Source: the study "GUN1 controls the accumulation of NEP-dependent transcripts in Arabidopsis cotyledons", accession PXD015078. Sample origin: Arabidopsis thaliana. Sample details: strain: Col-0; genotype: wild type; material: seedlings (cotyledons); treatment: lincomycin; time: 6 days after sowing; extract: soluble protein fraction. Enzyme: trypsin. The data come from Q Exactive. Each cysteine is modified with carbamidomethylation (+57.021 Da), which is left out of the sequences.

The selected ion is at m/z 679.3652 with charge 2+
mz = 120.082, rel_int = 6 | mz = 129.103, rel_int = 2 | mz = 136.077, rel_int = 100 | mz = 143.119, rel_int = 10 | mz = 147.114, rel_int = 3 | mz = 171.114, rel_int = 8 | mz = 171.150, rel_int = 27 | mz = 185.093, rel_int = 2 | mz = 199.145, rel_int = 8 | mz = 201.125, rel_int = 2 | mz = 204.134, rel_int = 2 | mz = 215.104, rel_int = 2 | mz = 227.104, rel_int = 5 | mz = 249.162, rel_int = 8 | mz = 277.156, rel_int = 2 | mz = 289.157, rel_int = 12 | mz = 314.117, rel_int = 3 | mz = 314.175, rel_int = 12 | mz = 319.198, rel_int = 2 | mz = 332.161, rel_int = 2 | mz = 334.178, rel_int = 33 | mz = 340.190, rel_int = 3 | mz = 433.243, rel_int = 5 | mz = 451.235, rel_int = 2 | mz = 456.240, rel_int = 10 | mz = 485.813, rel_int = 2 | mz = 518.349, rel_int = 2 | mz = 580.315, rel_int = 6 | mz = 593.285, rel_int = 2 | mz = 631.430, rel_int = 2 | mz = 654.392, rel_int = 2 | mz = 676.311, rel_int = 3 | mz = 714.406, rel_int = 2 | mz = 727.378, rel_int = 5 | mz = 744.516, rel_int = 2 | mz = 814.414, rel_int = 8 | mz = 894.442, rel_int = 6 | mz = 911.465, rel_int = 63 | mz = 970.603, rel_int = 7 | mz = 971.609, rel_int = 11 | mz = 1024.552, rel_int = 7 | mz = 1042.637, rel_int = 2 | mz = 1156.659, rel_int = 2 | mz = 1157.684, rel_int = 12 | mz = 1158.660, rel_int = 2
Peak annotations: 136.08 is Y immonium, 911.47 is y8, 334.18 is b3, 456.24 is y8++, 143.12 is a2, 171.11 is b2, 814.41 is y7, 249.16 is int LY-CO, 1024.55 is y9, 120.08 is F immonium, 580.32 is y5, 894.44 is y8-NH3, 727.38 is y6, 433.24 is y4, 147.11 is y1, 129.10 is y1-H2O, 319.20 is y3, 201.13 is y2-NH3, 332.16 is int PSF, 277.16 is int LY, 185.09 is int PS
Match: GLYLPSFFNTAK
Estimated probability: 0.99
Close rivals: none
Mods: none; Theoretical neutral mass: 1356.7078 Da; Error: +5.9 ppm; Backbone bonds with an ion: 9 of 11; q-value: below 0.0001; Residues the ladder does not order: G1-L2, T10-A11